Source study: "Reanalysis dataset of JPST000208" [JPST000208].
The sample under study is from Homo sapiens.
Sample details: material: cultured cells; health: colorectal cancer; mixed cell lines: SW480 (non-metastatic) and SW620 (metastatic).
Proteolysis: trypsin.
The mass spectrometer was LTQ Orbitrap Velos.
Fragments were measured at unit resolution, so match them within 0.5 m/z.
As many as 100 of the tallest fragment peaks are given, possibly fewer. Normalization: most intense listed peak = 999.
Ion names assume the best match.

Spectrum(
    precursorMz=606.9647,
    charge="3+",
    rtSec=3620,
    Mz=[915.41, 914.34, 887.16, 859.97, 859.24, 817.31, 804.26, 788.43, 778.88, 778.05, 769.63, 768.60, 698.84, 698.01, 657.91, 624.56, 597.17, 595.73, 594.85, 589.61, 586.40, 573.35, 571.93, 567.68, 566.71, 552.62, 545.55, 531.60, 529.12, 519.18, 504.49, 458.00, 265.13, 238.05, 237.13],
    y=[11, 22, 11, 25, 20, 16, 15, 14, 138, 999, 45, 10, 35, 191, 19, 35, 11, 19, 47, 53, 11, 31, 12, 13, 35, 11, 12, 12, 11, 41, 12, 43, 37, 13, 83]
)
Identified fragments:
914.34	y8
566.71	y10++ +AF
624.56	y11++ +D
698.01	y12++ +F
778.05	y13++ +C(+57.02)
859.24	y14++ +Y
265.13	b2 +TY
237.13	a2
915.41	y8 isotope
Peptide call: TYC(+57.02)FDAFPNIDKISK
Estimated probability: 0.70
Also possible: TYC(+57.02)FDAFPNIEKVSK 0.25
The fragments do not clearly separate these candidates.
Precursor neutral mass: 1817.872 Da